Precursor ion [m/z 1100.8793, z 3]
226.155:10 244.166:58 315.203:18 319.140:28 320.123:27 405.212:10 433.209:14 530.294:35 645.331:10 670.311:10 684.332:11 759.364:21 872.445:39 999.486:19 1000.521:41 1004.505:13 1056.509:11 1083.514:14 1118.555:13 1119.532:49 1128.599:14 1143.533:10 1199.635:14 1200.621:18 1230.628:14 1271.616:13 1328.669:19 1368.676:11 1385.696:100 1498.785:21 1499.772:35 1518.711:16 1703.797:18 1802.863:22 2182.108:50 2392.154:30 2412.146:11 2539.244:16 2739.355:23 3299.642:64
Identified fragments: 1385.70 is y(13) | 244.17 is y(2) | 2182.11 is y(21) | 1119.53 is b(10) | 872.45 is y(8) | 530.29 is y(5) | 320.12 is b(3) | 1802.86 is b(17) | 759.36 is y(7) | 1498.79 is y(14) | 1328.67 is y(12) | 1703.80 is b(16) | 315.20 is y(3) | 1518.71 is b(14) | 1128.60 is y(10) | 1199.64 is y(11) | 433.21 is b(4) | 1004.51 is b(9) | 1368.68 is y(13)-NH3 | 2412.15 is y(23) | 226.16 is y(2)-H2O | 405.21 is a(4)
Possible peptides: {"N(deam)GFIQSLKDDPSQSANVLGEAQKLNDSQAPK": "99%"}
Elemental formula: C140H226N40O52
Error: -3.3 ppm
Backbone bonds with an ion: 17 of 30
Observed mass: 3299.616 Da

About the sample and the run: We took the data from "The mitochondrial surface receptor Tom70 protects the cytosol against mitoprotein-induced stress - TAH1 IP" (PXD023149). The sample material stems from Saccharomyces cerevisiae. Sample conditions: material: cell lysate; extract: GFP-Trap immunoprecipitate. Proteins were proteolysed with trypsin. Mass spectrometer used: Q Exactive HF. These are deconvoluted peaks, so an ion of higher charge, the precursor included, can appear at its 1+ m/z.